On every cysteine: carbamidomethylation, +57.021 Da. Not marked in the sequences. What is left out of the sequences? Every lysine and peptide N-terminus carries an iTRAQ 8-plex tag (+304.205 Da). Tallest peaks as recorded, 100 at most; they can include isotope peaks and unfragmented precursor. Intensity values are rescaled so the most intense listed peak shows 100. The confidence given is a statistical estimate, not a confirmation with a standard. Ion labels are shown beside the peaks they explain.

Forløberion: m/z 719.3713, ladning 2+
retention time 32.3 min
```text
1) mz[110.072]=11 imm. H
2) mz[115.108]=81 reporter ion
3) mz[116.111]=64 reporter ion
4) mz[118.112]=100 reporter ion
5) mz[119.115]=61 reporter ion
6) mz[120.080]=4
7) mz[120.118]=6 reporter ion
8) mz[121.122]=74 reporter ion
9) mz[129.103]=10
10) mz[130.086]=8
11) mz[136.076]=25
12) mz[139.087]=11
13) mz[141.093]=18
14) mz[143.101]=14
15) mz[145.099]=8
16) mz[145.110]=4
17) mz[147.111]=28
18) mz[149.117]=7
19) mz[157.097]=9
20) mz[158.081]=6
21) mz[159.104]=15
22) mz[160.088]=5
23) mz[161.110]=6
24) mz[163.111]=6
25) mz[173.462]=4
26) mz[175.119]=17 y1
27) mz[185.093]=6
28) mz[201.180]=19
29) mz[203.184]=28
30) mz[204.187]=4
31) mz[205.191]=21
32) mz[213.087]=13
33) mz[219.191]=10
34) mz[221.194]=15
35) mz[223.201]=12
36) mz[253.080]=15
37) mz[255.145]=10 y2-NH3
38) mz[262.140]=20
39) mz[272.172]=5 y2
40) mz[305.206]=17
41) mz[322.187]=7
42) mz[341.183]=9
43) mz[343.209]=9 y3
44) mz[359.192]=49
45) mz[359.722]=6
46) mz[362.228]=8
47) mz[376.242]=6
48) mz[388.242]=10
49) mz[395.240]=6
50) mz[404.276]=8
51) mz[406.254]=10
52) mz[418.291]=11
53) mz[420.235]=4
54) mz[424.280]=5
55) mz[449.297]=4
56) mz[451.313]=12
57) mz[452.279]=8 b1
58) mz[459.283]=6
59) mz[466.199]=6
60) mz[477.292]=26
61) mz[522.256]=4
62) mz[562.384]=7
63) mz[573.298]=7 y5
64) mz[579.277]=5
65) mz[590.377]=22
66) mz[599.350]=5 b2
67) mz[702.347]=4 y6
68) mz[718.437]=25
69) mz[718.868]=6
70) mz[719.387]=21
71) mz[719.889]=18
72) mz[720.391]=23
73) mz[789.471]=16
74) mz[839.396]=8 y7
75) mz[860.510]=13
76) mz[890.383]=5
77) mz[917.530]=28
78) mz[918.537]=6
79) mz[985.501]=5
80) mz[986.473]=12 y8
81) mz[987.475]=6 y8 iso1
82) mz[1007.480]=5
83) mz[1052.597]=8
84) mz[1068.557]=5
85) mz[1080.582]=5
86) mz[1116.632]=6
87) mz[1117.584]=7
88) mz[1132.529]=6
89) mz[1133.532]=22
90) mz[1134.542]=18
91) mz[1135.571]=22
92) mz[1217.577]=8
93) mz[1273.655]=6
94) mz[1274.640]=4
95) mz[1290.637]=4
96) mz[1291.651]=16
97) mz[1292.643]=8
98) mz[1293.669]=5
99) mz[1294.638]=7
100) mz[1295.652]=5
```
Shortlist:
1. FFHETEAPR: strong
Modifications: only the fixed ones
Chemical formula: C59[13C]7H96N17[15N]O18
Intensity explained: 34%
Cleavages seen: 7 of 8
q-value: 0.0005
Measured neutral mass: 1436.728 Da

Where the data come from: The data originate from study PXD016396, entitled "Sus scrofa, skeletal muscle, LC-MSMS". The sample was taken from Sus scrofa domesticus. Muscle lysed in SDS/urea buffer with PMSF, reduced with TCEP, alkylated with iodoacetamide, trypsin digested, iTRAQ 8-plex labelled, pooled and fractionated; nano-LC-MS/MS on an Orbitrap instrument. Experimental condition: run type: fraction series; strain: Duroc x Landrace x Large White crossbred; material: longissimus dorsi skeletal muscle; multiplexed diets: control (1.31% lysine), lysine deficiency (0.83% lysine), lysine rescue, pooled reference; fraction: 12. The enzyme used for digestion was trypsin. Acquired on Orbitrap Fusion with HCD.